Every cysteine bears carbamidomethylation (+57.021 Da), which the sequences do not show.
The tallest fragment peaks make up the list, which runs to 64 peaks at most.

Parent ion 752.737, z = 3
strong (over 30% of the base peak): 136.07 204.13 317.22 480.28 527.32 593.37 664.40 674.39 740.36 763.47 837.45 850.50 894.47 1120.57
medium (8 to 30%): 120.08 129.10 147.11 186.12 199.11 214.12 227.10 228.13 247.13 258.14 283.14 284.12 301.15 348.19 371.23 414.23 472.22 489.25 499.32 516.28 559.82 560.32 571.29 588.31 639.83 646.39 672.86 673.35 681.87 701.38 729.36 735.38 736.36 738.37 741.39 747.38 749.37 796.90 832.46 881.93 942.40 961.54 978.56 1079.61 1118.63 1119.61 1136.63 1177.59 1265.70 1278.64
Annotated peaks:
ion	m/z
imm(F)	120.08
y1-H2O	129.10
imm(Y)	136.07
y1	147.11
b2	186.12
b4-NH3^2	199.11
y2	204.13
int(PE)	227.10
int(SVA)	258.14
b3-H2O	283.14
b3-NH3	284.12
b3	301.15
y3	317.22
int(ALY)	348.19
int(SVAL)	371.23
b4	414.23
y4	480.28
a5	499.32
b5	527.32
y11-H2O^2	559.82
y11-H2O^2 13C	560.32
y5	593.37
b12^2	639.83
y6	664.40
y13-H2O^2	672.86
y13-NH3^2	673.35
b6	674.39
y13^2	681.87
y14-H2O^2	701.38
b14-H2O^2	738.37
y7	763.47
b15^2	796.90
b7	837.45
y8	850.50
b8	894.47
y9-NH3	961.54
y9	978.56
y10	1079.61
y11-H2O	1118.63
y11-NH3	1119.61
b10	1120.57
y11	1136.63
b11	1177.59
b12	1278.64
Peptide: KGDLIFYGPEGTQSVALYLGK
Estimated probability: 99%
Other contenders: none found
Elemental formula: C105H162N24O31
Explained intensity: 82%
Backbone bonds with an ion: 18 of 20
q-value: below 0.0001

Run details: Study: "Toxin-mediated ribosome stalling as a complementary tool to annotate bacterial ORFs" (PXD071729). The sample material stems from Mycobacterium tuberculosis H37Rv. The digestion used trypsin. Run on Orbitrap Eclipse.